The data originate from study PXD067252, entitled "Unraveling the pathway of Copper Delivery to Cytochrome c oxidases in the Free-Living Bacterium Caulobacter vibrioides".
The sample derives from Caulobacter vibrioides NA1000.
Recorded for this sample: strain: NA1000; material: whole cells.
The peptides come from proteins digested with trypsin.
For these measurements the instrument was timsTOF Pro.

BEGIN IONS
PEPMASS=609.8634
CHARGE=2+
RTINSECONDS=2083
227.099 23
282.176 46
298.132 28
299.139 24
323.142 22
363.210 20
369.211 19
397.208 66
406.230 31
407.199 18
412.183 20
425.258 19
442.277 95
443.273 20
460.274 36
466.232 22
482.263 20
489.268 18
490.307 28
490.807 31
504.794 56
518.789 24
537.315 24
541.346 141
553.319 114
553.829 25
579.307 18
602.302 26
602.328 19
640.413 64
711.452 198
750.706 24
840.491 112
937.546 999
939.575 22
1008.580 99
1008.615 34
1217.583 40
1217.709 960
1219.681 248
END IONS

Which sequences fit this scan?
IPAPEAVVPVAR, probability 99%

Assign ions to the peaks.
{"y4": 442.277, "y5": 541.346, "y6": 640.413, "y7": 711.452, "y8": 840.491, "y9": 937.546, "y10": 1008.580, "y10++": 504.794, "y11++": 553.319, "b6": 579.307, "y9-H2O++": 460.274, "internal PEAV": 397.208, "internal PAPEA": 466.232}

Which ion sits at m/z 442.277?
m/z 442.277 = y4; the last 4 residues (PVAR), charge 1+.

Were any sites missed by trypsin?
Zero missed sites.

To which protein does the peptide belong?
PDZ domain trypsin-like serine protease (CCNA_03396, A0A0H3CET4), residues 423 to 434.

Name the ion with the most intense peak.
m/z 937.546, ion y9, the last 9 residues (PEAVVPVAR), charge 1+.